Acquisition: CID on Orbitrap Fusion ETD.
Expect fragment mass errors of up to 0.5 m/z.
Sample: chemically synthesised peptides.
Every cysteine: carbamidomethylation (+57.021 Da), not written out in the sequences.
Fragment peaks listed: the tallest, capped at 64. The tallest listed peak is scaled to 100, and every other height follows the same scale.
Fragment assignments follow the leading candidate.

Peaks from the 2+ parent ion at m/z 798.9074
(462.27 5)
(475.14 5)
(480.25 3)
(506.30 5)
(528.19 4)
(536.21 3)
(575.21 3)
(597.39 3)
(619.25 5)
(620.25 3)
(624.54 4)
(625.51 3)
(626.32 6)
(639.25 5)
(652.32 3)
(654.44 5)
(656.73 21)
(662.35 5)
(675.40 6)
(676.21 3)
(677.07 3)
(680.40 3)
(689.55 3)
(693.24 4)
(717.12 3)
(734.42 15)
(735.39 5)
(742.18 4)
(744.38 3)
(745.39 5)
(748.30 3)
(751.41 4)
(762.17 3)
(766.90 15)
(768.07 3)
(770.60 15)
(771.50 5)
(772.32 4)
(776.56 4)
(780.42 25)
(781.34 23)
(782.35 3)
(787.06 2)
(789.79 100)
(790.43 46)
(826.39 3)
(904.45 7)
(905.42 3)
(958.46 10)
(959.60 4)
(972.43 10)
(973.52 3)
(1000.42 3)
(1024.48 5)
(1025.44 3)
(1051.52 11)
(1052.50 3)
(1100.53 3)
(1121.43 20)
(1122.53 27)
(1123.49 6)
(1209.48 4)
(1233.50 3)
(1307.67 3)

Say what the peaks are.
462.27 is y4, 662.35 is y6 +SL, 790.43 is y7 +Q, 904.45 is y8 +N, 1051.52 is y9 +F, 1122.53 is y10 +A, 1307.67 is y12 +GK, 734.42 is y13^2+ +C, 475.14 is b4, 693.24 is b6 +AF, 528.19 is b5-H2O, 789.79 is precursor-H2O^2+, 905.42 is y8 iso1, 1052.50 is y9 iso1, 1123.49 is y10 iso1

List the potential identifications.
ECGKAFNQSLTLTK - 90%; or ECGKAFSLTSDLIR - 10%